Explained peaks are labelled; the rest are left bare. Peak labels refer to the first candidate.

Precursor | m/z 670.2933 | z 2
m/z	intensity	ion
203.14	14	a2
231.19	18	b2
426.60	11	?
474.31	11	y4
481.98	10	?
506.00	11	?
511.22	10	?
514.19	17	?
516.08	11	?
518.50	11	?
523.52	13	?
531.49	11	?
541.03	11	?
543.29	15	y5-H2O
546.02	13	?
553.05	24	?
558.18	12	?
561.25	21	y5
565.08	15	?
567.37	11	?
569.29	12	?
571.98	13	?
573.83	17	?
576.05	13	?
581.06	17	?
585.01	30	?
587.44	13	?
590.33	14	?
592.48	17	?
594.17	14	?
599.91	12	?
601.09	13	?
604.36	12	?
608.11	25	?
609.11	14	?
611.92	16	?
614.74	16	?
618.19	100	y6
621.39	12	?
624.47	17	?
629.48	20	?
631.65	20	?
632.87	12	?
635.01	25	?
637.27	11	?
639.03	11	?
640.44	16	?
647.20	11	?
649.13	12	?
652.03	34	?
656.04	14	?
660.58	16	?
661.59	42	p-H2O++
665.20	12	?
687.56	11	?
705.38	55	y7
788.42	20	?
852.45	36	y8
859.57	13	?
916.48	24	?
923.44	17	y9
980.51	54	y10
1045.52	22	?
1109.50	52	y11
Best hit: TEEGAM(+15.99)SGSEAVR - firm, 99%
Modified residues: oxidation on M6
Order taken from the database: T1-E2, E10-R13

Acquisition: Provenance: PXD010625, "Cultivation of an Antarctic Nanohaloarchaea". Experimental condition: run type: fraction series; organism: Candidatus Nanohaloarchaeum antarcticus with Halorubrum lacusprofundi (enrichment co-culture); material: cells (whole cell protein extract); extract: SDS-PAGE gel slice, in-gel trypsin digest; fraction: gel slice 52-95 kDa. Digestion was done with trypsin. The measurements were made on Orbitrap Fusion Lumos. Fragment masses are of low resolution, good to about 0.5 m/z.